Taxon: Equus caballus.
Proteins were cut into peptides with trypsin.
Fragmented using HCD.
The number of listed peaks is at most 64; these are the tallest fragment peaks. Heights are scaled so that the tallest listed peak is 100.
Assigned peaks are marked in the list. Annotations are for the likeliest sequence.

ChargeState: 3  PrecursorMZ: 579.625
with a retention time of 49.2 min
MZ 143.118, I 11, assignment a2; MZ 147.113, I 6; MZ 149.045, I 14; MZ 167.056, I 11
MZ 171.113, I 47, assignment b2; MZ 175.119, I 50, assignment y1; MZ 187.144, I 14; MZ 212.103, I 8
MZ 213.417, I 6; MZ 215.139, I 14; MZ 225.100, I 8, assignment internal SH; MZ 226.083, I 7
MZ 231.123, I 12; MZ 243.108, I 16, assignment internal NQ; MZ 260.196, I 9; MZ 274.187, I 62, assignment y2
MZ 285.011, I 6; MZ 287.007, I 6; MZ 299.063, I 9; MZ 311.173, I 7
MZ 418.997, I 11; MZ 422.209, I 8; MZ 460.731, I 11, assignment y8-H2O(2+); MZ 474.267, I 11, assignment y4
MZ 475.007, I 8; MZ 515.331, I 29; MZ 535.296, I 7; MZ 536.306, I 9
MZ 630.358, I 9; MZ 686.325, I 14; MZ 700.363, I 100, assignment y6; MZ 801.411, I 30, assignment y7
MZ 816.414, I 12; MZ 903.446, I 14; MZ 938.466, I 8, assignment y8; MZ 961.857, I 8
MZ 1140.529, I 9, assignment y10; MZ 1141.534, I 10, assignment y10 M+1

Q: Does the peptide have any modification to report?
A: No.

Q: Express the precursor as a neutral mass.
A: In daltons, 1735.853, from (m/z − 1.00728) × 3.

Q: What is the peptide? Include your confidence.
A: LGANQLDSHTPEAEVR
P(correct): 99%
Not ruled out: none in contention

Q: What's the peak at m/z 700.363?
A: That's y6 at m/z 700.363, in other words the last 6 residues (PEAEVR), charge 1+.

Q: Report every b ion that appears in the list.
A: b2.